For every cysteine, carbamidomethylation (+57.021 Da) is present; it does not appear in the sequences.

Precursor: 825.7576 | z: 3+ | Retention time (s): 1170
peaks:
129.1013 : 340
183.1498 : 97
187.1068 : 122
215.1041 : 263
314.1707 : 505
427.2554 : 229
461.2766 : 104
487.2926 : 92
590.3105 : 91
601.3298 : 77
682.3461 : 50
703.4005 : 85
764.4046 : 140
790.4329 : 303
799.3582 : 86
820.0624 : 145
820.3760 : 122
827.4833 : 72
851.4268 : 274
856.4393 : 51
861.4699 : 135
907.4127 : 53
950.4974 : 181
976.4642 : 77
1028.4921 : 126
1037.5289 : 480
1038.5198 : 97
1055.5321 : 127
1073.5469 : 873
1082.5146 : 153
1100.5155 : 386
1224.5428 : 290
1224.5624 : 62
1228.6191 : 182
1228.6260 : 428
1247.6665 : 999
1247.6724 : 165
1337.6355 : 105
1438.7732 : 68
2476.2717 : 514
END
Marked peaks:
487.2926,y5+
601.3298,y6+
764.4046,y7+
851.4268,y8+
950.4974,y9+
1037.5289,y10+
1247.6665,y12+
799.3582,b7+
1100.5155,b10+
1228.6191,b11+
1438.7732,b13+
856.4393,b16++
129.1013,y1-H2O+
187.1068,y4-NH3++
1082.5146,b10-H2O+
Possible identities: {"TSETKHDTSLKPISVSYNPATAK": "90%"}
Modified residues: none
Molecular formula: C107H175N29O38
Monoisotopic mass: 2474.2653 Da
Precursor mass error: -5.8 ppm
Protein's organism: Homo sapiens
Order not shown by the fragments: T1-D7, T8-L10, P12-I13, P19-K23

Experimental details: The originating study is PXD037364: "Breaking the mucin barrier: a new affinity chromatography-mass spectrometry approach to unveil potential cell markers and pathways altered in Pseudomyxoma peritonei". Species in the dataset: Homo sapiens and Trypanosoma cruzi cruzi. The digest was prepared with trypsin. Instrument = TripleTOF 6600.